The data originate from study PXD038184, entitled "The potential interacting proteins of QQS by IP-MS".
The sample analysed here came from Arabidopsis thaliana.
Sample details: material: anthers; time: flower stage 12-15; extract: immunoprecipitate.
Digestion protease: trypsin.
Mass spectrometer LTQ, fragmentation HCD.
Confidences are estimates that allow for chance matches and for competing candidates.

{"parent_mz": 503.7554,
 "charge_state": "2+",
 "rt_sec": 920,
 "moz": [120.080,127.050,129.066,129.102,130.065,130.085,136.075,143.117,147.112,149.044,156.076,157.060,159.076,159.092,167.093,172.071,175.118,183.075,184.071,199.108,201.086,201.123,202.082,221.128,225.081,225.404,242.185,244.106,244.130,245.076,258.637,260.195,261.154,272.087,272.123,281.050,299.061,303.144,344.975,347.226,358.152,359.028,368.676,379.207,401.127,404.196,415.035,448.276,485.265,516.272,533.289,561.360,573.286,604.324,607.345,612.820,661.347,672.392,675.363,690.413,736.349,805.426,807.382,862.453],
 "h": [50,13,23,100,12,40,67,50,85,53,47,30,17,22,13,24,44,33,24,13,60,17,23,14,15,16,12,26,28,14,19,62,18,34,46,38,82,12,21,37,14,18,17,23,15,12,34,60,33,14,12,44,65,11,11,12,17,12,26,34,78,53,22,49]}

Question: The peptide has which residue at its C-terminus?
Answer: That is lysine (K).

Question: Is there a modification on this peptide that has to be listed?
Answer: Yes. What should be reported: carbamidomethylation on the N-terminus.

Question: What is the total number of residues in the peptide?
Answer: 9 residues in total.

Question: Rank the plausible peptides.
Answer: [Carbamidomethyl]-SGDELTSLK (confidence 0.85)

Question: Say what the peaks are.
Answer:
y1-H2O	129.102
y1-NH3	130.085
y1	147.112
b2-H2O	184.071
b2	202.082
y2-H2O	242.185
y2	260.195
y3	347.226
y4	448.276
y5	561.360
y6-H2O	672.392
y6	690.413
y7	805.426
y8	862.453

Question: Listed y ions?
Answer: y1, y2, y3, y4, y5, y6, y7 and y8.

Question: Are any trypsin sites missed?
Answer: There are none.

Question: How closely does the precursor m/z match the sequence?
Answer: With a calculated m/z of 503.7562, the error comes to -1.6 ppm.